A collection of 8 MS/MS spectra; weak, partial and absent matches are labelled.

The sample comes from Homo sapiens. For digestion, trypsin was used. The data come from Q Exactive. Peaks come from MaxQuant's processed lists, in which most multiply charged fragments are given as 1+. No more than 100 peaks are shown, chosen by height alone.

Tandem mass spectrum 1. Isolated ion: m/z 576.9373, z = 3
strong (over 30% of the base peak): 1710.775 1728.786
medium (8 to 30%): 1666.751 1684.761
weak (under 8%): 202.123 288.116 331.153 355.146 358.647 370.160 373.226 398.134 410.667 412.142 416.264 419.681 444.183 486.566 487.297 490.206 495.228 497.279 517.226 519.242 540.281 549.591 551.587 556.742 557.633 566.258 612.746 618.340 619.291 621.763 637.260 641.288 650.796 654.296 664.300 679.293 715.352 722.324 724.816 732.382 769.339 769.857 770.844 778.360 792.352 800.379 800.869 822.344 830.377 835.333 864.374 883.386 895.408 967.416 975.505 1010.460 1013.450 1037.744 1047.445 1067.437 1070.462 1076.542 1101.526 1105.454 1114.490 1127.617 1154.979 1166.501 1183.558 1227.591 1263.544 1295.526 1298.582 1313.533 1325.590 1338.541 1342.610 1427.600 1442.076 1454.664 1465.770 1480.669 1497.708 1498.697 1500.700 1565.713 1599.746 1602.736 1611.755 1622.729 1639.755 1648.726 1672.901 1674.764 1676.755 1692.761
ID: ETGVDLTKDNMALQR, carrying a potassium ion in place of a proton (+37.956 Da) at an undetermined site [40%]
Peaks accounted for: 416.264 y_3 | 487.297 y_4 | 618.340 y_5 | 732.382 y_6 | 1013.450 y_8 | 1114.490 y_9 | 1227.591 y_10 | 1342.610 y_11 | 1498.697 y_13 | 1599.746 y_14 | 800.379 y_14++ | 288.116 b_3 | 621.763 b_11++ | 1313.533 b_12 | 715.352 y_6-NH3 | 1325.590 y_11-NH3 | 1480.669 y_13-H2O | 490.206 b_9-H2O++ | 612.746 b_11-H2O++ | 1295.526 b_12-H2O | 769.339 b_14-NH3++ | 1728.786 precursor

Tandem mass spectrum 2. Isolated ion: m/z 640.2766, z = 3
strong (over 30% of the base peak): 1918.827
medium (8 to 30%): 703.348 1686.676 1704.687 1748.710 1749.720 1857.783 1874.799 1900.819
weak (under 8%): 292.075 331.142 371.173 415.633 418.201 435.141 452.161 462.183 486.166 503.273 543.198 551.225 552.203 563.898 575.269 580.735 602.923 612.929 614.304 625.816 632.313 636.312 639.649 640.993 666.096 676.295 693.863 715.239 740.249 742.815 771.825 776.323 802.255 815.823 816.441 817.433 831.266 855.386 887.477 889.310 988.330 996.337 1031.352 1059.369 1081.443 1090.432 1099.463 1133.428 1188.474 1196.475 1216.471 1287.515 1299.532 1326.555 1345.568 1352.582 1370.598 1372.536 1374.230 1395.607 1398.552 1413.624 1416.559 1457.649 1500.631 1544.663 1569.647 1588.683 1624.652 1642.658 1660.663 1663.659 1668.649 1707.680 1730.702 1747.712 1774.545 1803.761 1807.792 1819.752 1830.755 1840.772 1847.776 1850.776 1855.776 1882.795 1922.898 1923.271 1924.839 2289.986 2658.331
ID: GGC[+57.0215]AC[+57.0215]C[+57.0215]ELLFC[+57.0215]KKC[+57.0215]R [25%] or M[+15.9949]AAAGGGGGGGRYYGGGSEGGR via the M+1 peak [20%]
Peaks accounted for for the first candidate: 1918.827 precursor

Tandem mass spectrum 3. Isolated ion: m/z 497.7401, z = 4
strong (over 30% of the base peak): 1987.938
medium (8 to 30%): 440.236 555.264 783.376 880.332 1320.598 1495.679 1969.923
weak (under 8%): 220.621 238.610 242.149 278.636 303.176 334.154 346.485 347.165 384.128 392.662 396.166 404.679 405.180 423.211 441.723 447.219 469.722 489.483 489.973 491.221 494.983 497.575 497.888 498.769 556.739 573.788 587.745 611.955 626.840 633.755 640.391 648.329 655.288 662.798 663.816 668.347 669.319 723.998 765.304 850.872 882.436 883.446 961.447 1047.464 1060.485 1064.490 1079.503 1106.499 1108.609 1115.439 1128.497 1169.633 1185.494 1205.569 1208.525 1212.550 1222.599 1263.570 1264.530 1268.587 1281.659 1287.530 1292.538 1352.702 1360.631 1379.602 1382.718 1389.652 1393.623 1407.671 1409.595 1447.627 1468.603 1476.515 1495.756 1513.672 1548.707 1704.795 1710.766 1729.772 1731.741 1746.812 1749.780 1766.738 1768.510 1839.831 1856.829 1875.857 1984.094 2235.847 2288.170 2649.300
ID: LQQELDDLLVDLDHQR, carrying a calcium ion in place of two protons (+37.947 Da) at an undetermined site [90%]
Peaks accounted for: 303.176 y_2 | 440.236 y_3 | 220.621 y_3++ | 555.264 y_4 | 668.347 y_5 | 783.376 y_6 | 882.436 y_7 | 441.723 y_7++ | 1108.609 y_9 | 1746.812 y_14 | 242.149 b_2 | 765.304 b_6 | 880.332 b_7 | 1106.499 b_9 | 1205.569 b_10 | 1320.598 b_11 | 1548.707 b_13 | 423.211 y_3-NH3 | 1729.772 y_14-NH3 | 1856.829 y_15-H2O | 1987.938 precursor

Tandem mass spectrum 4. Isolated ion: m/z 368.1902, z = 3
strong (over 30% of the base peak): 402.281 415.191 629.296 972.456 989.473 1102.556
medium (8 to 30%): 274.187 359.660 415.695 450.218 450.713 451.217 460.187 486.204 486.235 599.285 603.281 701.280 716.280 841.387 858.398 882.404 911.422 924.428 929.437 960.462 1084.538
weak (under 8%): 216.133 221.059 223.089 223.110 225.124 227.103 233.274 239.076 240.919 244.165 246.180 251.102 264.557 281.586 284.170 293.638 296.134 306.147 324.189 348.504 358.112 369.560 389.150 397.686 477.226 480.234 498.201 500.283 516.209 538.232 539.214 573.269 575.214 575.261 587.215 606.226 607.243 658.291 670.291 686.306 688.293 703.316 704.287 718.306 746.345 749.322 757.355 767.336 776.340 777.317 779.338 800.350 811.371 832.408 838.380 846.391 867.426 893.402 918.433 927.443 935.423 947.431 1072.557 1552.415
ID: LASYLDKVR and a calcium ion in place of two protons (+37.947 Da), position not fixed by the fragments [60%]
Peaks accounted for: 274.187 y_2 | 402.281 y_3 | 918.433 y_7 | 989.473 y_8 | 701.280 b_6 | 415.191 b_7++ | 538.232 y_4-NH3 | 450.713 y_7-H2O++ | 486.235 y_8-H2O++ | 811.371 b_7-H2O | 911.422 b_8-NH3 | 244.165 a_3 | 1102.556 precursor | 251.102 int(SY) | 415.695 b_7++ iso1 | 451.217 y_7-H2O++ iso1

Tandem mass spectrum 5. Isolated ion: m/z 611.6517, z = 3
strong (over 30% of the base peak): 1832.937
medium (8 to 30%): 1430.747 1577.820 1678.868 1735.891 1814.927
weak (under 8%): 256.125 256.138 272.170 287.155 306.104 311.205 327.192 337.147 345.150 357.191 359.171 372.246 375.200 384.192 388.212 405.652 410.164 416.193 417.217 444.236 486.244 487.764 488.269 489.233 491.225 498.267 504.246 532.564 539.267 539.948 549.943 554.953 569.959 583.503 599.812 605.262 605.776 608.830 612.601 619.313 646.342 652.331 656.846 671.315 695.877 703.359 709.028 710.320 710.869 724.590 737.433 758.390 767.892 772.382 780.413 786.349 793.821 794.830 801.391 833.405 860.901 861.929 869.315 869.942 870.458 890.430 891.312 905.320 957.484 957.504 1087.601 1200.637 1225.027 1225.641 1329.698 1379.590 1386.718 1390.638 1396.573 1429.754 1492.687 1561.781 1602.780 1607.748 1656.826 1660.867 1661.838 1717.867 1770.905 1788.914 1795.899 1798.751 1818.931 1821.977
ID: PGTFTNQIQAAFREPR [90%]
Peaks accounted for: 272.170 y_2 | 388.212 y_6++ | 487.764 y_8++ | 1087.601 y_9 | 1329.698 y_11 | 1430.747 y_12 | 1577.820 y_13 | 1678.868 y_14 | 1735.891 y_15 | 256.125 b_3 | 504.246 b_5 | 1561.781 b_14 | 384.192 y_3-NH3 | 758.390 y_6-NH3 | 957.484 y_8-NH3 | 599.812 y_10-NH3++ | 656.846 y_11-NH3++ | 780.413 y_13-H2O++ | 1660.867 y_14-H2O | 1661.838 y_14-NH3 | 1717.867 y_15-H2O | 772.382 b_14-H2O++ | 1832.937 precursor | 491.225 int(FTNQ) | 488.269 y_8++ iso1

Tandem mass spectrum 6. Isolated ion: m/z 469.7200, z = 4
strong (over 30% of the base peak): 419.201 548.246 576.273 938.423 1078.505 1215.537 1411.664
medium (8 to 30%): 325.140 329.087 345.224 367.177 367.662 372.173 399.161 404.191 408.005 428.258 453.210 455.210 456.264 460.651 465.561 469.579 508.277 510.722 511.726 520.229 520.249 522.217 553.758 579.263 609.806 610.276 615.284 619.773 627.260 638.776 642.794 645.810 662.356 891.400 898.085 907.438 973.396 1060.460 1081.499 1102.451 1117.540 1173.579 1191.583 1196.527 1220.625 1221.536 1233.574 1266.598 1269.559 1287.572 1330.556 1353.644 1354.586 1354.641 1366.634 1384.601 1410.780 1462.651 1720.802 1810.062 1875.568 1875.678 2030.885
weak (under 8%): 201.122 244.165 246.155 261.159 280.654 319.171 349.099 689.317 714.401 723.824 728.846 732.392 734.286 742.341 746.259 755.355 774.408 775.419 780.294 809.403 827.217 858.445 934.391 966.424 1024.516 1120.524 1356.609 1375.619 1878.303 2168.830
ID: RFDEILEASDGIM[+15.9949]VAR, carrying a calcium ion in place of two protons (+37.947 Da) at an undetermined site [90%]
Peaks accounted for: 246.155 y_2 | 345.224 y_3 | 662.356 y_6 | 973.396 y_9 | 1102.451 y_10 | 1215.537 y_11 | 419.201 b_3 | 548.246 b_4 | 774.408 b_6 | 1384.601 b_12 | 428.258 y_4-CH4SO | 399.161 y_7-H2O++ | 627.260 b_11-H2O++ | 520.249 a_4 | 1356.609 a_12 | 938.423 precursor++

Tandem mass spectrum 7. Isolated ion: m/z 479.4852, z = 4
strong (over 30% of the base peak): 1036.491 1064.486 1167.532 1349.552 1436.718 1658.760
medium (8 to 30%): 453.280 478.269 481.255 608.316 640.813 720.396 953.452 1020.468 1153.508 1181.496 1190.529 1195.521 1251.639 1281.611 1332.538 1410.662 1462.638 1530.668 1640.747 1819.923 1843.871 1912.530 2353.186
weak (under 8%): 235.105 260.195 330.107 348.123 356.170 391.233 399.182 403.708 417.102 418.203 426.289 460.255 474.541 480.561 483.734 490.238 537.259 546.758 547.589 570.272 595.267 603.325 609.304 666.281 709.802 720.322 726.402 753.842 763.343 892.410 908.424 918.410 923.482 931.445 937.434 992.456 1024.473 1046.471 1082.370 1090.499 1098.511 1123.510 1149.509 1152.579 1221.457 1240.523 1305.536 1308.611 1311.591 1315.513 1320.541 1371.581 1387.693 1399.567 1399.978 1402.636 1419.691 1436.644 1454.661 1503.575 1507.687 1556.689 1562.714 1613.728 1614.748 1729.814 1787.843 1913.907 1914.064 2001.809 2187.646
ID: unknown

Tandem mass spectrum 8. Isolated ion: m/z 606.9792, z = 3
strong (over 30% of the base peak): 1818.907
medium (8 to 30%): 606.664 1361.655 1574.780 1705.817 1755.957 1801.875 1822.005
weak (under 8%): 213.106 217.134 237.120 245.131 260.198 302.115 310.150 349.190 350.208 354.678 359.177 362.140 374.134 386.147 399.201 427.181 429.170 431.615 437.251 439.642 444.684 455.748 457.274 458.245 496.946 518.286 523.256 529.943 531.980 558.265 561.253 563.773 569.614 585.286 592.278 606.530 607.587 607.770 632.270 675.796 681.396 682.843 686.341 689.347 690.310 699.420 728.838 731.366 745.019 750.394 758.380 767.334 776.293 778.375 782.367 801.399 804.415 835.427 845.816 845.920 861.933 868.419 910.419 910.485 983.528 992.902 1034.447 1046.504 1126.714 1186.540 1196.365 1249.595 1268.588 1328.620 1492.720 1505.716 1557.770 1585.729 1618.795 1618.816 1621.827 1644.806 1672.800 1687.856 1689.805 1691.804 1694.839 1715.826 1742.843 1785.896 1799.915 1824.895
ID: unidentified